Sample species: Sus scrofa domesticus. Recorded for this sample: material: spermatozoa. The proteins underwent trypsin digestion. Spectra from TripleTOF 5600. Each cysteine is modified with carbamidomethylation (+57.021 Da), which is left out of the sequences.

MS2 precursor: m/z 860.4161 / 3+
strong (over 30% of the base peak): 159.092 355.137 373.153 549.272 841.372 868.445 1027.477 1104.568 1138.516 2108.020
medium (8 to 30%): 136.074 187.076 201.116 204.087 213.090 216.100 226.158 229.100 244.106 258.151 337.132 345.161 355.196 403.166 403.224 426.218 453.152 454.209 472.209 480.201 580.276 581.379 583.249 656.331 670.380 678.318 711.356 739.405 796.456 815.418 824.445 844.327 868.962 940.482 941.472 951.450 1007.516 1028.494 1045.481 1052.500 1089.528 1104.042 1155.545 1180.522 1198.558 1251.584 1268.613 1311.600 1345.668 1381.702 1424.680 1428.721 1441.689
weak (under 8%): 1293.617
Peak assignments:
549.272  y4
678.318  y5
841.372  y6
1027.477  y8
1155.545  y9
1268.613  y10
1381.702  y11
868.445  y14(2+)
2108.020  y17
1104.042  y18(2+)
373.153  b3
1198.558  b10
1311.600  b11
1424.680  b12
951.450  b16(2+)
1138.516  y9-NH3
1251.584  y10-NH3
355.137  b3-H2O
454.209  b4-H2O
583.249  b5-H2O
1180.522  b10-H2O
1293.617  b11-H2O
345.161  a3
244.106  internal GW
355.196  internal PKE
403.166  internal ECI
136.074  immonium Y
159.092  immonium W
Matches:
- EGWVEQDPKEILQSVYECIEK [almost certain, 99%]
Modified residues: only the fixed ones
Calculated mass: 2578.2261 Da
Error: +0.1 ppm
Share of listed intensity explained: 60%
Bonds covered: 10 of 20
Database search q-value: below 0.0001
Measured neutral mass: 2578.226 Da
Order not fixed by the main ion series: E1-W3, E5-D7, P8-E10, S14-V15, C18-K21